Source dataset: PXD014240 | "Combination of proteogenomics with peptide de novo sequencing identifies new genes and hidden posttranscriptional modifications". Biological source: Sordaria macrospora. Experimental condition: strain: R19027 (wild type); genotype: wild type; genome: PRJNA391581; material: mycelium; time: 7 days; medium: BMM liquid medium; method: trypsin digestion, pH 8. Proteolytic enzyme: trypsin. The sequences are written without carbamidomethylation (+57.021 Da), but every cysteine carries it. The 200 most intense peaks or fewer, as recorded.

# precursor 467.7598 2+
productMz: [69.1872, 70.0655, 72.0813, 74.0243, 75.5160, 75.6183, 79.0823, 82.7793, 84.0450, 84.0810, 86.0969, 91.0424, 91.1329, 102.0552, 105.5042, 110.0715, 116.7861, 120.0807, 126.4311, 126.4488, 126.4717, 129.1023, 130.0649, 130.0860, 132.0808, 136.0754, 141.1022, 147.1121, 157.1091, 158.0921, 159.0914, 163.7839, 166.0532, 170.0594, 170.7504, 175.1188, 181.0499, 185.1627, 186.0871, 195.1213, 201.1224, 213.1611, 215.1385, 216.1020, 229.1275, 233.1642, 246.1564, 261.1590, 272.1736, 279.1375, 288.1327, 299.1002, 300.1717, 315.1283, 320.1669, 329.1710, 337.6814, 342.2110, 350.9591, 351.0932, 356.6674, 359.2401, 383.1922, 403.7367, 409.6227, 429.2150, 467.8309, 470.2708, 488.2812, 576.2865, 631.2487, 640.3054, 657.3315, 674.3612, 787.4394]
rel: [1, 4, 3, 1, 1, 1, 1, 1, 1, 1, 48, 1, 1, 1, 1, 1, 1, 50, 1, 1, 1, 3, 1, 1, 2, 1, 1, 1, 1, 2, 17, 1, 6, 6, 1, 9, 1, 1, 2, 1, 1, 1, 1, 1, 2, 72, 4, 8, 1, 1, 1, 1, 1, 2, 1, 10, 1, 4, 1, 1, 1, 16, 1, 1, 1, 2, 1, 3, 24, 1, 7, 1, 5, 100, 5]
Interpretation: FIWELAR
Assignment confidence: very strong
Mass error: -2.3 ppm
Taxon: Sordaria macrospora
Peak annotations:
y1 175.1188
y2 246.1564
y3 359.2401
y4 488.2812
y5 674.3612
y5++ 337.6814
y6 787.4394
b2 261.1590
b4 576.2865
y1-H2O 157.1091
y1-NH3 158.0921
y2-NH3 229.1275
y3-NH3 342.2110
y4-H2O 470.2708
y5-NH3 657.3315
y5-NH3++ 329.1710
a2 233.1642
int IW-CO 272.1736
int IW 300.1717
int IWE 429.2150
Imm-E-H2O 84.0450
Imm-L/I 86.0969
Imm-E 102.0552
Imm-F 120.0807
Imm-W 159.0914